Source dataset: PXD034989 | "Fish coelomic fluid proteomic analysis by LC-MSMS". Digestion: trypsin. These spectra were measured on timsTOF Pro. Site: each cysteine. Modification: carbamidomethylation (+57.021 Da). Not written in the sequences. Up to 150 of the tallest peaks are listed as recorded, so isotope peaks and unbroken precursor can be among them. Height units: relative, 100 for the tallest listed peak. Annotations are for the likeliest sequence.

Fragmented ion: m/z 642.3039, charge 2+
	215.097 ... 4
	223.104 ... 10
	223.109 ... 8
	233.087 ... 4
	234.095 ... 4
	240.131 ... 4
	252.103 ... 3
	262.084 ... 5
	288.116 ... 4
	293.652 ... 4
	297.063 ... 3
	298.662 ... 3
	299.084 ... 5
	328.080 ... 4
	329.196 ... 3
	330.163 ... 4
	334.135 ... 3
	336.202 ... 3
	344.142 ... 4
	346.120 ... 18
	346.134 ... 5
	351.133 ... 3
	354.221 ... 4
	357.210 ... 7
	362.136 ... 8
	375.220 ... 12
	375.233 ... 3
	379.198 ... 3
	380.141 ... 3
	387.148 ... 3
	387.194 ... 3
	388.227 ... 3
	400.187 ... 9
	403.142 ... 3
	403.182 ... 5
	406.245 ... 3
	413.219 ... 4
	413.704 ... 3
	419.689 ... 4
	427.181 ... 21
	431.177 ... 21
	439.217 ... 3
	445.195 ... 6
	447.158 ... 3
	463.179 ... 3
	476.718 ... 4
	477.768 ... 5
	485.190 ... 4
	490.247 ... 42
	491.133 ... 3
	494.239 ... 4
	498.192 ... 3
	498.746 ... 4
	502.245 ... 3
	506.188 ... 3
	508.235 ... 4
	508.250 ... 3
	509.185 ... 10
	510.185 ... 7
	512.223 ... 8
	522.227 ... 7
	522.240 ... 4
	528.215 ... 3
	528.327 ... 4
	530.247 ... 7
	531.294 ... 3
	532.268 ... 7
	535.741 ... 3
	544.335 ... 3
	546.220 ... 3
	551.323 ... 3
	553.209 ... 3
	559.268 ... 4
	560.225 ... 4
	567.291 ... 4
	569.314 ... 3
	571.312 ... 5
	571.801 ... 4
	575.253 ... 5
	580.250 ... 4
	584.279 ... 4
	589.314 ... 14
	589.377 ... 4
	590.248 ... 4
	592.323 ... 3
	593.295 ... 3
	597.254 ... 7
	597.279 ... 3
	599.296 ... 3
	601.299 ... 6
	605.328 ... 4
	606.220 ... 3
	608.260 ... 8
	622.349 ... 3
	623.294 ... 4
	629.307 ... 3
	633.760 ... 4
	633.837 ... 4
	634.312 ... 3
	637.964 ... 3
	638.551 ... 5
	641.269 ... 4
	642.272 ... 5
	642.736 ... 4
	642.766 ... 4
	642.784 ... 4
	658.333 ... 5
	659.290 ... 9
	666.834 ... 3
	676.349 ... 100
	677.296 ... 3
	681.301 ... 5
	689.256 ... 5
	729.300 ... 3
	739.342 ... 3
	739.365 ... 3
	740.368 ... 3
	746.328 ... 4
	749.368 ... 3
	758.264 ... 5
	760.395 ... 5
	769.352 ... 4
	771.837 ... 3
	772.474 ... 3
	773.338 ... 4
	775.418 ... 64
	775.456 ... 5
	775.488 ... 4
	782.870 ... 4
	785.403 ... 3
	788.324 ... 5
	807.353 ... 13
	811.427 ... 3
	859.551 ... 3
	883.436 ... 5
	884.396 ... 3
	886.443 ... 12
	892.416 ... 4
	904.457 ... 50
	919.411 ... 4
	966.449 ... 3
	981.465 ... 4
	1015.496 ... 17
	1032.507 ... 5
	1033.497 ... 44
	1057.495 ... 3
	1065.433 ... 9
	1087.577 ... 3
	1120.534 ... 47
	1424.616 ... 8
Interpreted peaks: y3 +EVK at 375.220, y4 +D at 490.247, y5 +V at 589.314, y6 +S at 676.349, y7 +V at 775.418, y8 +E at 904.457, y9 +E at 1033.497, y10 +S at 1120.534, b3 +YSE at 380.141, b4 +E at 509.185, b5 +V at 608.260, y3-H2O at 357.210, y5-H2O at 571.312, y6-H2O at 658.333, y6-NH3^2+ at 330.163, y8-H2O at 886.443, y9-H2O at 1015.496, y9-H2O^2+ at 508.250, b2-H2O at 233.087, b3-H2O at 362.136, b5-H2O at 590.248, a2 at 223.109, int(VDE) at 344.142, int(SEE) at 346.120, int(SVDE) at 431.177, b4 M+1 at 510.185
First choice: YSEEVSVDEVK
Confidence: confident
Could also be: none in contention
Modified residues: none | Molecular formula: C55H86N12O23 | Mass error: +0.3 ppm | Matched intensity: 50% | Cleavages seen: 8 of 10 | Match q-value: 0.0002 | Observed mass: 1282.593 Da | Order taken from the database: E9-K11